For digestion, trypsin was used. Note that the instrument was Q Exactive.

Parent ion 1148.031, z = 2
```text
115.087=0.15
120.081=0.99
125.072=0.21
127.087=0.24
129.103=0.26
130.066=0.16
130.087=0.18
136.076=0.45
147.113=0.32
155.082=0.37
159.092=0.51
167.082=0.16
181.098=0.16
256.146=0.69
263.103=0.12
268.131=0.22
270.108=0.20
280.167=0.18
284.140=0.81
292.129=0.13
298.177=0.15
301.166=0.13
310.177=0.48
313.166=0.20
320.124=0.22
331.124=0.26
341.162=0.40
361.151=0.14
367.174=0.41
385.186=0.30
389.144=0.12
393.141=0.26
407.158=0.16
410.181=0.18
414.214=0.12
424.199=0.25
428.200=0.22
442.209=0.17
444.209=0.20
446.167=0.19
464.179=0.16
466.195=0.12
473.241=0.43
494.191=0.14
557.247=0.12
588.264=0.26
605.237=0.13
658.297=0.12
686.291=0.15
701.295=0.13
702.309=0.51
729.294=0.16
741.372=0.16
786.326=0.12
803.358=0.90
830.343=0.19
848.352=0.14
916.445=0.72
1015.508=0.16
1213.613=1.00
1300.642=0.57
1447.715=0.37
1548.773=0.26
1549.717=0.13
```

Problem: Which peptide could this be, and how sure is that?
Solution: SGFDGPWTFSPTVLTNDYYK
Conf.: secure, 99%

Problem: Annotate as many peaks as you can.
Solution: 120.08 = Imm-F, 127.09 = int(GP-CO), 129.10 = y1-H2O, 130.09 = y1-NH3, 136.08 = Imm-Y, 147.11 = y1, 155.08 = int(GP), 159.09 = Imm-W, 256.15 = int(PW-CO), 263.10 = int(FD), 270.11 = int(DGP), 280.17 = int(PTV-H2O), 284.14 = int(PW), 292.13 = b3, 298.18 = int(PTV), 310.18 = y2, 320.12 = int(GFD), 331.12 = int(TND), 341.16 = int(GPW), 367.17 = int(PWT-H2O), 385.19 = int(PWT), 389.14 = b4-H2O, 393.14 = int(NDY), 407.16 = b4, 442.21 = int(GPWT), 444.21 = int(LTND), 446.17 = b5-H2O, 464.18 = b5, 473.24 = y3, 494.19 = int(TNDY), 588.26 = y4, 702.31 = y5, 729.29 = b7-H2O, 786.33 = y6-NH3, 803.36 = y6, 830.34 = b8-H2O, 848.35 = b8, 916.45 = y7, 1015.51 = y8, 1213.61 = y10, 1300.64 = y11, 1447.72 = y12, 1548.77 = y13

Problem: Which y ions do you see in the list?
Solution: y1, y2, y3, y4, y5, y6, y7, y8, y10, y11, y12 and y13.

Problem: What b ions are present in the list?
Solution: b3, b4, b5 and b8.